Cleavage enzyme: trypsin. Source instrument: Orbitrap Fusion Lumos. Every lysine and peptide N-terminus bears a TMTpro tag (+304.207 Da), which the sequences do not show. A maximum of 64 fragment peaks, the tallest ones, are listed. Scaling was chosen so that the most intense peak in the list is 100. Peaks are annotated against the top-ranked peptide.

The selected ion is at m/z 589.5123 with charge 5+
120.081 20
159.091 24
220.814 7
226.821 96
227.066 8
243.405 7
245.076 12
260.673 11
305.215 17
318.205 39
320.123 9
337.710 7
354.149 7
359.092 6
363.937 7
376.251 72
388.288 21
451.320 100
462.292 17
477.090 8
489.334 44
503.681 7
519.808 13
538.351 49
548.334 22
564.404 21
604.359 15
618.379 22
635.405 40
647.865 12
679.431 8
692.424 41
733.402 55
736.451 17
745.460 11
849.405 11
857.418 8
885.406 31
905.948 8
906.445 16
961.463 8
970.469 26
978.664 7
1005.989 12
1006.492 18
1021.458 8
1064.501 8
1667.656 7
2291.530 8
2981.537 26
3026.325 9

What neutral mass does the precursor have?
2942.525 Da, obtained as 5 × (m/z − 1.00728).

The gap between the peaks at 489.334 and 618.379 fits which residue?
Delta = 129.045; match: glutamate (E) (residue mass 129.043).

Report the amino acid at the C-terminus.
Lysine, symbol K.

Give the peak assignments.
451.320 y1, 538.351 y2, 635.405 y3, 318.205 y3^2+, 692.424 y4, 376.251 b1, 489.334 b2, 618.379 b3, 733.402 b4, 849.405 b11^2+, 905.948 b12^2+, 970.469 b13^2+, 1005.989 b14^2+, 260.673 y2-H2O^2+, 337.710 y4-H2O^2+, 961.463 b13-H2O^2+, 227.066 internal ED-H2O, 245.076 internal ED, 159.091 immonium W, 305.215 intact tag, 1006.492 b14^2+ M+1

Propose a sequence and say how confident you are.
AIEDWDQYRESLEALQGPSK
Posterior probability: 99%
Alternative assignments: none found

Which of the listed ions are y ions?
y1, y2, y3 and y4.

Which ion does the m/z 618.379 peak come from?
m/z 618.379 is assigned as b3, that is, the first 3 residues (AIE), charge 1+.

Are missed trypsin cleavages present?
Missed after R9; count 1.

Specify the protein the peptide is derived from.
Malate dehydrogenase (mdh, Q6MM15), residues 298 to 317.